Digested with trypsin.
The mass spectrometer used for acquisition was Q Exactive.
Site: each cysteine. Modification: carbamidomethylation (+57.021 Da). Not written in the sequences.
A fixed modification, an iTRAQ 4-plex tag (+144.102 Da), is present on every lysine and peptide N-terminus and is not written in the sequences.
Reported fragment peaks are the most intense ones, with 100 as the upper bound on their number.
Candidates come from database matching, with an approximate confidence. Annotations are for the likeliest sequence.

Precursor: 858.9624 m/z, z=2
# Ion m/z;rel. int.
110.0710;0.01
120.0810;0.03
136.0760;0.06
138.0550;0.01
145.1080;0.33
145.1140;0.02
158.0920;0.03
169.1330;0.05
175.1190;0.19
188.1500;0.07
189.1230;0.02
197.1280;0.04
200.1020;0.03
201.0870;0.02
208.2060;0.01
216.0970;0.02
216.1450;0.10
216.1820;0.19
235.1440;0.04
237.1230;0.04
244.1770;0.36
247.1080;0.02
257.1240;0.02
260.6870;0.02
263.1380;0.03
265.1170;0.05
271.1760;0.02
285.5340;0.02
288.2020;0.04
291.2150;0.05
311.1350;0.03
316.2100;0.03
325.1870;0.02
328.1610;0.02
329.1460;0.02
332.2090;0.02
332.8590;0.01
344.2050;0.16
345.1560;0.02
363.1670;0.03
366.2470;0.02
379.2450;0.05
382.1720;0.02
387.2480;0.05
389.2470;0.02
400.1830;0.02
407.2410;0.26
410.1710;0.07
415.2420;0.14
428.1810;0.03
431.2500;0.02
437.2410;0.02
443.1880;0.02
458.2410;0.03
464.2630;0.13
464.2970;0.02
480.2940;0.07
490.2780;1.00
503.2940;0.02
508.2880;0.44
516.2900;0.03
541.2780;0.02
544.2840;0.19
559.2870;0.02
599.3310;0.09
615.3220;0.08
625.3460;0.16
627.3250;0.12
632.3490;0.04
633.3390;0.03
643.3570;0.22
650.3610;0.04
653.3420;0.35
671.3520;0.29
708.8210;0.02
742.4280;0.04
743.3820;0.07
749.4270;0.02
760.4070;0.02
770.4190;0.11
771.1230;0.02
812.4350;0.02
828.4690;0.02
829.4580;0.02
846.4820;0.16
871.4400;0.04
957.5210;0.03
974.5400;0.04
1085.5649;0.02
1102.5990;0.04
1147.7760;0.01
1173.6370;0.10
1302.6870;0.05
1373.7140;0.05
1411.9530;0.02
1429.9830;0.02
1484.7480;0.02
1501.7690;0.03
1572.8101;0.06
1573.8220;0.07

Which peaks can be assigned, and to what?
175.1190 -> y1, 288.2020 -> y2, 389.2470 -> y3, 503.2940 -> y4, 650.3610 -> y5, 749.4270 -> y6, 846.4820 -> y7, 974.5400 -> y8, 1102.5990 -> y9, 1173.6370 -> y10, 1302.6870 -> y11, 1373.7140 -> y12, 1501.7690 -> y13, 216.1450 -> b1, 344.2050 -> b2, 415.2420 -> b3, 544.2840 -> b4, 615.3220 -> b5, 743.3820 -> b6, 871.4400 -> b7, 158.0920 -> y1-NH3, 271.1760 -> y2-NH3, 632.3490 -> y5-H2O, 633.3390 -> y5-NH3, 828.4690 -> y7-H2O, 829.4580 -> y7-NH3, 957.5210 -> y8-NH3, 1085.5649 -> y9-NH3, 1484.7480 -> y13-NH3, 188.1500 -> a1, 316.2100 -> a2, 387.2480 -> a3, 516.2900 -> a4, 311.1350 -> int. QAE-H2O, 325.1870 -> int. QPV, 328.1610 -> int. AQQ, 329.1460 -> int. QAE, 345.1560 -> int. FNT-H2O, 363.1670 -> int. FNT, 400.1830 -> int. QAEA, 458.2410 -> int. PVFN, 559.2870 -> int. PVFNT, 120.0810 -> Imm-F, 145.1080 -> cleaved tag

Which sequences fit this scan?
AQAEAQQPVFNTLR, 99%